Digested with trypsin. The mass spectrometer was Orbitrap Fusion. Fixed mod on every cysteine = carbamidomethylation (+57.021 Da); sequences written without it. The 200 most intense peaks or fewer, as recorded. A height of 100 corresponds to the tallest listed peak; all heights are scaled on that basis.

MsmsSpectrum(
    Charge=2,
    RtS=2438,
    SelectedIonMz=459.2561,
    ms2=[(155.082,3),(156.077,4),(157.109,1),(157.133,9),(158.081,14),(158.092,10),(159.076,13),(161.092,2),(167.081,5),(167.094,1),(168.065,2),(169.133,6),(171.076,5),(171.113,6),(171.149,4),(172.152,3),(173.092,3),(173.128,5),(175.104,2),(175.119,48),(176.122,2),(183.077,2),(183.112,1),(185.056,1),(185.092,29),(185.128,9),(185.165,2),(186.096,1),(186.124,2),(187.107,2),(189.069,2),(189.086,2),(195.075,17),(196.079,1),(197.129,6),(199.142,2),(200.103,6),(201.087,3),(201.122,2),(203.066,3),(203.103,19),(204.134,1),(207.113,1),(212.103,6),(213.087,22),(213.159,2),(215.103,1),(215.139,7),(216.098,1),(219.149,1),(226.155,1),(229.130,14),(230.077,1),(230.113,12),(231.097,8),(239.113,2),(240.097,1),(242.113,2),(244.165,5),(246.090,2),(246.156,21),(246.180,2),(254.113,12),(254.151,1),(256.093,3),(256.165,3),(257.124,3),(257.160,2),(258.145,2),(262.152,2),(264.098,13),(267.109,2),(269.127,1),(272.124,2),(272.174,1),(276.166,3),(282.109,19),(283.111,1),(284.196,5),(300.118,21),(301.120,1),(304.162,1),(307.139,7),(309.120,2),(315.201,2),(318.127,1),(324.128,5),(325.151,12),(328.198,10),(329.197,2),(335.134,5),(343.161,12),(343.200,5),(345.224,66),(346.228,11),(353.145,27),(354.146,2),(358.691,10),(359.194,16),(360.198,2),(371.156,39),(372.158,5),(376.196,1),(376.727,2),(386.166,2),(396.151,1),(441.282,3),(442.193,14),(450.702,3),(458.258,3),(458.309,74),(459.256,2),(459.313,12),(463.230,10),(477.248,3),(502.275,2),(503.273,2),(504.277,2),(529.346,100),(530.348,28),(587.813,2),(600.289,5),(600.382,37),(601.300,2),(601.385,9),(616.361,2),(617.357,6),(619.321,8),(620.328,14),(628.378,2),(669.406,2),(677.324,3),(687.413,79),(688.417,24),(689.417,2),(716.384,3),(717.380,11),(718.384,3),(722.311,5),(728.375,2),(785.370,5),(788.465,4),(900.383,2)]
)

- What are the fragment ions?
  - y1, 175.12
- y2, 246.16
- y3, 345.22
- y5, 529.35
- y6, 600.38
- y7, 687.41
- y8, 788.47
- b2, 231.10
- b3, 318.13
- y1-H2O, 157.11
- y1-NH3, 158.09
- y2-NH3, 229.13
- y3-NH3, 328.20
- y4-NH3, 441.28
- y7-H2O, 669.41
- b2-H2O, 213.09
- b3-H2O, 300.12
- b4-H2O, 371.16
- b5-H2O, 442.19
- a2, 203.10
- parent++, 459.26
- internal AI-CO, 157.13
- internal SA, 159.08
- internal TS-CO, 161.09
- internal TS-H2O, 171.08
- internal VA, 171.11
- internal AI, 185.13
- internal IV-CO, 185.17
- internal TS, 189.09
- internal SAA-H2O, 212.10
- internal IV, 213.16
- internal SAA, 230.11
- internal AAI, 256.17
- internal AIV, 284.20
- internal SAAI, 343.20
- y1 13C, 176.12
- b3-H2O 13C, 301.12
- y3 13C, 346.23
- b4-H2O 13C, 372.16
- y5 13C, 530.35
- y6 13C, 601.39
- y7 13C, 688.42
- y7 13C2, 689.42

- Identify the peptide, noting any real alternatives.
  1. ETSAAIVAR	0.99

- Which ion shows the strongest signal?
  For m/z 529.346, the assignment is y5: the last 5 residues (AIVAR), charge 1+.

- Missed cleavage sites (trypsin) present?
  No missed cleavages.

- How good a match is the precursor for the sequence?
  The calculated value is m/z 459.2562, and the resulting error is -0.2 ppm.